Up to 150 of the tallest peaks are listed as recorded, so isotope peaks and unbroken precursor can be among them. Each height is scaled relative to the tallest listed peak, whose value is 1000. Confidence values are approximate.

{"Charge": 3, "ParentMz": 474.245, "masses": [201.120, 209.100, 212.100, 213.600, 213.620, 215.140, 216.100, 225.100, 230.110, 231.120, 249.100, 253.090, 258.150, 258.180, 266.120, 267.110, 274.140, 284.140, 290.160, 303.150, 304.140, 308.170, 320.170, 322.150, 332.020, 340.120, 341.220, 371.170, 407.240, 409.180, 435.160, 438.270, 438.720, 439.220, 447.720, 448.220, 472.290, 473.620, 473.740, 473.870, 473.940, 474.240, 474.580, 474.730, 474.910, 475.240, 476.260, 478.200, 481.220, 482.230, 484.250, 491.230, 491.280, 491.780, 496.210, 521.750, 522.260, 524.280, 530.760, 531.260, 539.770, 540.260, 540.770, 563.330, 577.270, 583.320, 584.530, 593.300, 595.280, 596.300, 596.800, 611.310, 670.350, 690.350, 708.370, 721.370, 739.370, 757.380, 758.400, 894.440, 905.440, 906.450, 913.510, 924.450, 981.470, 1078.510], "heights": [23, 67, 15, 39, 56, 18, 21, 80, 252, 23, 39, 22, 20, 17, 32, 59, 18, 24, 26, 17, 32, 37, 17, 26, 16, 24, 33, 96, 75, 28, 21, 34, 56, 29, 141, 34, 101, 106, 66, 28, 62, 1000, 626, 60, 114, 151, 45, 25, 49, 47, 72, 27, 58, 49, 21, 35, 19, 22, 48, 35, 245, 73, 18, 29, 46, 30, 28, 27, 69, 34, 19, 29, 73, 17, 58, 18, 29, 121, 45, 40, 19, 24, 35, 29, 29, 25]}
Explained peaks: p^3 = 474.24, b3 = 230.11, y10^2 = 539.77, y8^2 = 447.72, y7 = 757.38, y3 = 371.17, y6 = 670.35, y4 = 484.25, internal PSHSSV = 595.28, y2-NH3 = 267.11, y8-H2O^2 = 438.72, y10-H2O^2 = 530.76, y9-H2O^2 = 482.23, y8 = 894.44, y10-H2O^2+i = 531.26, y11^2 = 596.30, y8^2+i = 448.22, internal PSH-H2O = 304.14, y5 = 583.32, y7-H2O = 739.37, y8-H2O^2+i = 439.22, y9 = 981.47, internal PSHS = 409.18, y9^2 = 491.23, internal PSH = 322.15, y10 = 1078.51, y2 = 284.14, internal PSHSS = 496.21, y11^2+i = 596.80, internal SSV = 274.14, b3-H2O = 212.10
Proposed peptide: SAALPSHSSVISQH 0.99
Mods: none
Chemical formula: C60H97N19O21
Calculated mass: 1419.7106 Da
From protein: Alpha-ketoglutarate dehydrogenase subunit 4 (Kgd4, A0A8I6GIV1)
Residues: 109-122
Organism: Rattus norvegicus
Order taken from the database: S1-A3, Q13-H14

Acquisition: The specimen is from Rattus norvegicus. Proteins were digested with trypsin. Recorded on Q Exactive HF-X.